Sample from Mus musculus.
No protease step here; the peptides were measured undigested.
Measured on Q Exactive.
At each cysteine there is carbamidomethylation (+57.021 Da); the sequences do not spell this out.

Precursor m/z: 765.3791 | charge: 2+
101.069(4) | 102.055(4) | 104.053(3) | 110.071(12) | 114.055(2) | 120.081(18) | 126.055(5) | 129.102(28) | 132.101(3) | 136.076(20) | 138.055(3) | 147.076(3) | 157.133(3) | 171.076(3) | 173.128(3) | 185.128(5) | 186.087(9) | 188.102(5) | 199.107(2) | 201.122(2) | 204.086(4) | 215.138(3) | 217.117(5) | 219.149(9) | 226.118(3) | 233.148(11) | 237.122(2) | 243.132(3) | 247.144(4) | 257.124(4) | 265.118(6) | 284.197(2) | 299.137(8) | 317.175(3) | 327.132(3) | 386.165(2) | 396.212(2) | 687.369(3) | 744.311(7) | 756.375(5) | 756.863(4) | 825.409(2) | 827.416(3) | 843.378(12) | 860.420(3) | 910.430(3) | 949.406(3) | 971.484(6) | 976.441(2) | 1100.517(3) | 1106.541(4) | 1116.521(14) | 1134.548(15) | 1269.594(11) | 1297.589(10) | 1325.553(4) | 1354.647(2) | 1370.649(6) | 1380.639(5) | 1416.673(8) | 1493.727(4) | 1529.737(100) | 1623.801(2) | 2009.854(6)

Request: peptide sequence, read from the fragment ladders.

Precursor record: m/z 765.3791 | charge 2+ | neutral mass 1528.744 Da.

y-ion series, C-terminus onward, starting at 19.018 (water plus a proton):
y1 132.101: +113.083 = L/I
y2 233.148: +101.047 = T
y3 396.212: +163.064 = Y
y5 687.369: +291.157 = a gap that could be K + Y
From the end of the y ladder to the whole peptide (MH+): 842.38 = a gap (residues unknown)

From a start of one proton (1.007), the b ions read from the N-terminal end:
b1 114.055: +113.048 = A with the terminal +42.01
b2 171.076: +57.021 = G
b3 299.137: +128.061 = Q
b4 386.165: +87.028 = S
b(n) 744.311: +358.146 = a gap (residues unknown)
b(n) 843.378: +99.067 = V
b(n) 971.484: +128.106 = K
b(n) 1134.548: +163.064 = Y
Between the last b ion and the whole peptide (MH+ - H2O): 377.19 = a gap (residues unknown)

These steps get as far as [Acetyl]-AGQS{358.146}VKYYTL, leaving the gaps open. L is written for L/I.

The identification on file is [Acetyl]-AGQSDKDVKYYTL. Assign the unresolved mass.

- DKD: calculated 358.149, observed 358.146
Calculated mass 1528.741 Da; observed 1528.744 Da.

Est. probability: 99%
Explained peaks: 132.101 y1; 233.148 y2; 396.212 y3; 687.369 y5; 114.055 b1; 171.076 b2; 299.137 b3; 386.165 b4; 744.311 b7; 843.378 b8; 971.484 b9; 1134.548 b10; 1297.589 b11; 215.138 y2-18; 1116.521 b10-18; 1380.639 b12-18; 1106.541 a10; 756.375 p-18^2; 756.863 p-17^2; 1529.737 p; 101.069 Imm-Q; 136.076 Imm-Y